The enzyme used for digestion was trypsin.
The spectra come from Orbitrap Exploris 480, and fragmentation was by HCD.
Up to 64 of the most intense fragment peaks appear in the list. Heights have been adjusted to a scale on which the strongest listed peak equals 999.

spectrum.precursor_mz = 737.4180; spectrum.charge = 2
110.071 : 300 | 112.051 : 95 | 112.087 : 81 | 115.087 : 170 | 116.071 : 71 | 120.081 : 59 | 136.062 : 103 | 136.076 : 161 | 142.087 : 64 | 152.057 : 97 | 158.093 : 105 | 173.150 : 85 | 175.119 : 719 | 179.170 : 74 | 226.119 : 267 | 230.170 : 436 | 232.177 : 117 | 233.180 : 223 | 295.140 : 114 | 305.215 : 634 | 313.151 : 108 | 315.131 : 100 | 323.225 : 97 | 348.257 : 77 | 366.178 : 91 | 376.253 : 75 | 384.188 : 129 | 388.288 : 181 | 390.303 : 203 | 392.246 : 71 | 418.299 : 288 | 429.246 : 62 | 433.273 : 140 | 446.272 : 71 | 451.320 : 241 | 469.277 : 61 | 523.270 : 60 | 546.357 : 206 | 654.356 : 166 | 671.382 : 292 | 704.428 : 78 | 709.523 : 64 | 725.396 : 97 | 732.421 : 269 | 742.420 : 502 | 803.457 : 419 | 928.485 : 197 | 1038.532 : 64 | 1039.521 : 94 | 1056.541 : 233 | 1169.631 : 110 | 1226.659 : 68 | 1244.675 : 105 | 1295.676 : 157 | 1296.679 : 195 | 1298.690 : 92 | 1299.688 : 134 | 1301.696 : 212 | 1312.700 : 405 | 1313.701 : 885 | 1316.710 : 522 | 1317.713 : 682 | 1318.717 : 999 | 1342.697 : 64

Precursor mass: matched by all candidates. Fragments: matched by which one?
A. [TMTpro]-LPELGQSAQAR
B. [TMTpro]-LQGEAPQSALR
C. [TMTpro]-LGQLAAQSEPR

[TMTpro]-LQGEAPQSALR, labeled B. Compare the matched b and y ions: 3 for A, 10 for B and 3 for C.

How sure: 0.99
Fragment matches: 175.12 (y1), 305.22 (intact tag), 742.42 (y7), 803.46 (b5), 671.38 (y6), 418.30 (b1), 732.42 (b4), 1056.54 (y10), 546.36 (b2), 390.30 (a1), 928.49 (y9), 654.36 (y6-NH3), 384.19 (internal APQS), 295.14 (internal PQS-H2O), 313.15 (internal PQS), 158.09 (y1-NH3), 315.13 (internal QGE), 725.40 (y7-NH3), 1039.52 (y10-NH3), 112.09 (imm(R-NH3)), 704.43 (a4), 446.27 (y4), 1038.53 (y10-H2O), 429.25 (y4-NH3)